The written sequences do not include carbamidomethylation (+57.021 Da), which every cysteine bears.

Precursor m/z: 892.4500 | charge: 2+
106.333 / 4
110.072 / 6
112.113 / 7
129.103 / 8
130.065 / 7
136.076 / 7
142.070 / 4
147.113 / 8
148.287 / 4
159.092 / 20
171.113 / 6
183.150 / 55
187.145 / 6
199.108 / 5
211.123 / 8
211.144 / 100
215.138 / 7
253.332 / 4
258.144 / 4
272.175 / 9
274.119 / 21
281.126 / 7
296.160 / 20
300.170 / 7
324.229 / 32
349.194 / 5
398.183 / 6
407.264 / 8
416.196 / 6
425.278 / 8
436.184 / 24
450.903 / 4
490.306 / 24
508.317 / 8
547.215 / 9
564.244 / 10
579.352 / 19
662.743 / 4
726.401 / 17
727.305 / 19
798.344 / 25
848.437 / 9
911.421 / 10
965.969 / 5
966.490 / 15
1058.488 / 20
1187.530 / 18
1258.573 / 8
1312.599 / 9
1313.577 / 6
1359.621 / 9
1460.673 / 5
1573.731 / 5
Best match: [Delta:H(2)C(2)]-LALTTAEFLAYQCEK
P(correct): 85%
PTMs: an acetaldehyde adduct on the N-terminus; Intensity explained: 67%; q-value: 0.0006
Marked peaks: 112.113 a1, 129.103 y1-H2O, 136.076 imm Y, 147.113 y1, 183.150 a2, 187.145 int LT-CO, 211.144 b2, 215.138 int LT, 258.144 y2-H2O, 324.229 b3, 407.264 b4-H2O, 425.278 b4, 436.184 y3, 508.317 b5-H2O, 547.215 y4-NH3, 564.244 y4, 579.352 b6-H2O, 726.401 b7, 727.305 y5, 798.344 y6, 911.421 y7, 1058.488 y8, 1187.530 y9, 1258.573 y10, 1359.621 y11, 1460.673 y12, 1573.731 y13

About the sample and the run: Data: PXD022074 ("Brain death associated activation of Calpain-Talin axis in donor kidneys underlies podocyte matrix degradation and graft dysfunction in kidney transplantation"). The specimen is from Homo sapiens. Proteins were cut into peptides with trypsin. Recorded on Q Exactive HF.